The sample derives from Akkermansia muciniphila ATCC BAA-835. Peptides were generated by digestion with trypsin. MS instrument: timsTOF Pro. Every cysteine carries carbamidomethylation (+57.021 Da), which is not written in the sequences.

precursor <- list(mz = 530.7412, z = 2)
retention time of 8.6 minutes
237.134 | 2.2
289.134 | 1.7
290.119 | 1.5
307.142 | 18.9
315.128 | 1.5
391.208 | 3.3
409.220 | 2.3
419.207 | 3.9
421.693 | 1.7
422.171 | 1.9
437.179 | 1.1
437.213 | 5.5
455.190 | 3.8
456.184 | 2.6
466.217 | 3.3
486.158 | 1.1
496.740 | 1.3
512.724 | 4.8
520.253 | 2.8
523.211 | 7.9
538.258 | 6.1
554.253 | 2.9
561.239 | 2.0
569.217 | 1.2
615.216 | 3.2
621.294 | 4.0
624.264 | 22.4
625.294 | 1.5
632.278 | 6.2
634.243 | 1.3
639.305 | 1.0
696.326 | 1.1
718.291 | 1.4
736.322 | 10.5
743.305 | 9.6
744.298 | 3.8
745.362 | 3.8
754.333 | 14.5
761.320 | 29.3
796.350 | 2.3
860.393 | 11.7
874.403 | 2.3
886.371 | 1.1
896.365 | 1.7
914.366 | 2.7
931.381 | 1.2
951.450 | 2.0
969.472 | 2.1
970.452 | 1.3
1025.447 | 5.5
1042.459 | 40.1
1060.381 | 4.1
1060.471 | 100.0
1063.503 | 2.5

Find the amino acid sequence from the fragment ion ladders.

The precursor has m/z 530.7412 and charge 2+, which gives a neutral mass of 1059.468 Da.

Stepping through the y ions from the C-terminus, beginning from water plus a proton (19.018):
y2 307.142: +288.124 = possibly C(+57.02) + K (order not shown)
y3 422.171: +115.029 = D
y4 523.211: +101.040 = T
y5 624.264: +101.053 = T
y6 761.320: +137.056 = H
y7 860.393: +99.073 = V
Between the last y ion and the whole peptide (MH+): 200.08 = possibly A + E (order not shown)

b series, read from the N-terminus, starting from a proton (1.007):
b 437.213: +436.206 = a gap of unknown composition
b 538.258: +101.045 = T
b 639.305: +101.047 = T
b 754.333: +115.028 = D
b 914.366: +160.033 = C(+57.02)
The last b ion falls 128.10 short of MH+ minus water, which corresponds to K

Sequence with mass gaps: [200.08 Da]VHTTDCK.

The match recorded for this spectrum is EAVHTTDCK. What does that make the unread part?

200.08 = EA (calculated 200.080)
Calculated mass 1059.466 Da; observed 1059.468 Da.

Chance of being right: 0.99
Fragment matches: 237.134: int(VH) | 289.134: y2-H2O | 290.119: y2-NH3 | 307.142: y2 | 409.220: a4 | 419.207: b4-H2O | 421.693: y7-H2O^2+ | 422.171: y3 | 437.213: b4 | 455.190: int(HTTD) | 466.217: y8^2+ | 520.253: b5-H2O | 523.211: y4 | 538.258: b5 | 621.294: b6-H2O | 624.264: y5 | 639.305: b6 | 736.322: b7-H2O | 743.305: y6-H2O | 744.298: y6-NH3 | 754.333: b7 | 761.320: y6 | 860.393: y7 | 886.371: a8 | 896.365: b8-H2O | 914.366: b8 | 1060.471: parent